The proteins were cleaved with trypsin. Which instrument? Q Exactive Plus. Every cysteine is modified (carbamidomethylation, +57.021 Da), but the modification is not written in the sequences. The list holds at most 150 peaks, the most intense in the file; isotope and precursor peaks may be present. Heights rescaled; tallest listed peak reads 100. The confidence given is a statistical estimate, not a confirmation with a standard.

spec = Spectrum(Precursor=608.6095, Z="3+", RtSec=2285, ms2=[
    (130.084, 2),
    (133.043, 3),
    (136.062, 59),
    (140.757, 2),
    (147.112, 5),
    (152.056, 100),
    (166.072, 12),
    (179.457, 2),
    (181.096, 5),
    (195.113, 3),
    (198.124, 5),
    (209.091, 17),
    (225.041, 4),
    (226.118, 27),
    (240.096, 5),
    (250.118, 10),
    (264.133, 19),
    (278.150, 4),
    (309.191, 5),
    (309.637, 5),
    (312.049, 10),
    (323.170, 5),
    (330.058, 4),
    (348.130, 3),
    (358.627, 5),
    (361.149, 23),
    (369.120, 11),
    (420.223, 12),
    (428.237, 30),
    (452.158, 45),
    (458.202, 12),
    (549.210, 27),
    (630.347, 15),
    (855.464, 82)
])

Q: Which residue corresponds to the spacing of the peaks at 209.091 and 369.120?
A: For a gap of 160.029, the match is cysteine (C) with carbamidomethylation, with residue mass 160.031.

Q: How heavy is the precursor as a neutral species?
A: Result 1822.807 Da; calc: (m/z − 1.00728) × 3.

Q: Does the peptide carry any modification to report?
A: Yep: cyclisation to pyroglutamate on the N-terminus and phosphorylation on T4.

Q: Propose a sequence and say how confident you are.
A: [Gln->pyro-Glu]-QPCT[Phospho]PPPQPQQQQVK, 0.99

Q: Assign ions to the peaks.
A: y1-NH3 (130.08); immonium C(cam) (133.04); y1 (147.11); a2 (181.10); internal PP (195.11); internal PQ-CO (198.12); b2 (209.09); internal PQ (226.12); internal PPQ (323.17); b3 (369.12); internal PPPQ (420.22); y7++ (428.24); b4-H3PO4 (452.16); b5-H3PO4 (549.21); y5 (630.35); y7 (855.46)